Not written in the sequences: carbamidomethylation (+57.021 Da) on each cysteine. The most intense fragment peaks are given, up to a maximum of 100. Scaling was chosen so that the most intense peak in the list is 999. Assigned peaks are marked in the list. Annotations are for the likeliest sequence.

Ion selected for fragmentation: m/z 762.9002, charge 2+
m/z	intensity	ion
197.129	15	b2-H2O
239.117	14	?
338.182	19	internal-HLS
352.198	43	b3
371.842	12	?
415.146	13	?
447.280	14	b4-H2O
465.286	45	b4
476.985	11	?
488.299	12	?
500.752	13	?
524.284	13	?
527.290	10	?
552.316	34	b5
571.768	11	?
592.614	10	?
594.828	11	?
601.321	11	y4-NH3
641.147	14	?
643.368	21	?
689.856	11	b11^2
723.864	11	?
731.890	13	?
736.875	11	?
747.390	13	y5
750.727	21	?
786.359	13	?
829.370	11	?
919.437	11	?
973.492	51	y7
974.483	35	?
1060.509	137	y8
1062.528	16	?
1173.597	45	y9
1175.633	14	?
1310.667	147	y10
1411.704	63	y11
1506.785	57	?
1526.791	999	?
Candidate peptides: {"ITHLSPEEQK(hib)EK": "strong, 85%", "something else": "very weak, 15%"}
Chemical formula: C66H109N17O24
Theoretical neutral mass: 1523.7831 Da
Precursor mass error: +1.8 ppm
Share of listed intensity explained: 32%
Bond coverage: 7 of 11
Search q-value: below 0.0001
Protein match: Polypeptide N-acetylgalactosaminyltransferase 3 (Galnt3, P70419)
Protein positions: 130-141
Protein's organism: Mus musculus
Observed mass: 1523.786 Da

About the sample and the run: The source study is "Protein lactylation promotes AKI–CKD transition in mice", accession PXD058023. The sample was taken from Mus musculus. Experimental condition: material: kidney. Proteins were subjected to digestion with trypsin. Measured on timsTOF Pro. Processing: isotope clusters collapsed and converted to charge 1; other peaks left as measured.